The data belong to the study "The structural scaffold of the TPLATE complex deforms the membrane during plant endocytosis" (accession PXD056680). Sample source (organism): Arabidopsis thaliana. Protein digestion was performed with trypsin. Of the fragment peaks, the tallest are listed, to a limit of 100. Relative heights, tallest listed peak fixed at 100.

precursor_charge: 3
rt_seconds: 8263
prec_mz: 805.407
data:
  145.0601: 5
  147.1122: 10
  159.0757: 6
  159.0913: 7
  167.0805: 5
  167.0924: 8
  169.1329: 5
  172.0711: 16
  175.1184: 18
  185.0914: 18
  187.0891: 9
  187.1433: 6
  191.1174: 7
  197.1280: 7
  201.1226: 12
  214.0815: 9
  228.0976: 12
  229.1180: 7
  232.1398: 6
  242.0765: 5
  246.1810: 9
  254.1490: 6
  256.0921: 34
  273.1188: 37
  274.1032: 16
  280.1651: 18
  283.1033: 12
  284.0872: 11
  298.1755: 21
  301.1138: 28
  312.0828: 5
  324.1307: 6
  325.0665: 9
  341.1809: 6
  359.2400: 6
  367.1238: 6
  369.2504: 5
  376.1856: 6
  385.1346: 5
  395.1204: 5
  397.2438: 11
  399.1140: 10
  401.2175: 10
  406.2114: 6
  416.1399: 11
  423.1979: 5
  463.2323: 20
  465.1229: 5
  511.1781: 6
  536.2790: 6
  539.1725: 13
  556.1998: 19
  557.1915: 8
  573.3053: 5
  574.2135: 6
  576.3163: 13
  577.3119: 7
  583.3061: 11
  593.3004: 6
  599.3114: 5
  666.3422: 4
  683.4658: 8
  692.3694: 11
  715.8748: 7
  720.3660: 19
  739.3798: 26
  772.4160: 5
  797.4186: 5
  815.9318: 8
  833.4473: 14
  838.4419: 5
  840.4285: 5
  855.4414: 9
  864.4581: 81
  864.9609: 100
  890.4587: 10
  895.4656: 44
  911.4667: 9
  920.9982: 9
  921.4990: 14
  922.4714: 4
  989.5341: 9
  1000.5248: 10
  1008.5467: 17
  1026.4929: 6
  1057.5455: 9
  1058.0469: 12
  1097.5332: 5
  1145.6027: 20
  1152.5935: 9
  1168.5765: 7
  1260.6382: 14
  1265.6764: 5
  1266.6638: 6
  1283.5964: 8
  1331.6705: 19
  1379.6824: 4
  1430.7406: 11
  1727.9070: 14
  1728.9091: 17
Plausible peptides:
1. (cam)-NEDGTIPSIVADHIGVYLGC(cam)VK | 0.75
2. NE(cam)DGTIPSIVADHIGVYLGC(cam)VK | 0.10
Observed mass: 2413.199 Da
Annotated peaks under the best match: 147.1122 y1 | 246.1810 y2 | 406.2114 y3 | 463.2323 y4 | 576.3163 y5 | 739.3798 y6 | 838.4419 y7 | 895.4656 y8 | 1008.5467 y9 | 1145.6027 y10 | 573.3053 y10^2 | 1260.6382 y11 | 1331.6705 y12 | 666.3422 y12^2 | 1430.7406 y13 | 715.8748 y13^2 | 772.4160 y14^2 | 815.9318 y15^2 | 1727.9070 y16 | 864.4581 y16^2 | 920.9982 y17^2 | 1057.5455 y20^2 | 172.0711 b1 | 301.1138 b2 | 416.1399 b3 | 574.2135 b5 | 283.1033 b2-H2O | 284.0872 b2-NH3 | 399.1140 b3-NH3 | 556.1998 b5-H2O | 273.1188 a2 | 159.0757 int GT | 167.0805 int PS-H2O | 185.0914 int PS | 201.1226 int SI | 256.0921 int DGT-H2O | 274.1032 int DGT | 280.1651 int IPS-H2O | 298.1755 int IPS | 324.1307 int ADH | 397.2438 int PSIV | 423.1979 int VADH | 583.3061 int PSIVAD | 864.9609 y16^2 M+1 | 921.4990 y17^2 M+1 | 1058.0469 y20^2 M+1 | 1728.9091 y16 M+1